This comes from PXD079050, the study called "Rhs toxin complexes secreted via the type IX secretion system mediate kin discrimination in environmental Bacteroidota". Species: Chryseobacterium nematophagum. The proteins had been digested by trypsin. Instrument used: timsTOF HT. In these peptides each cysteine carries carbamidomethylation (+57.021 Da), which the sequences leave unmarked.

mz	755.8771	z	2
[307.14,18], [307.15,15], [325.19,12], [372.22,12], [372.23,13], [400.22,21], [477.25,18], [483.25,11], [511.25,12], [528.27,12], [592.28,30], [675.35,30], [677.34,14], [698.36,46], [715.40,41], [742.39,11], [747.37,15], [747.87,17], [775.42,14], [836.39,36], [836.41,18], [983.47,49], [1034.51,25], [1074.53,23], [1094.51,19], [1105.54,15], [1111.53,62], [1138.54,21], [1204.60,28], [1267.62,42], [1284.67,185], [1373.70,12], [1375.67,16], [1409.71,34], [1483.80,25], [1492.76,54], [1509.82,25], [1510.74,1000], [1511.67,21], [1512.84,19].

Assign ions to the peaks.
1510.74: precursor
1111.53: y9
983.47: y8
698.36: y12^2
1267.62: y11
836.39: y7
675.35: b6
592.28: y5
1204.60: b11
1034.51: b9
400.22: b4
1094.51: y9-17
477.25: y4
747.87: precursor-17^2 M+1
307.15: y2
747.37: precursor-17^2
1105.54: b10
511.25: b5-17
528.27: b5

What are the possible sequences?
N(+0.98)KGVQFMLDAVCK
Assignment confidence: near certain

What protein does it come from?
Elongation factor G (fusA, A0A3M7LG00), residues 277 to 289.

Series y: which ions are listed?
y2, y4, y5, y7, y8, y9, y11 and y12.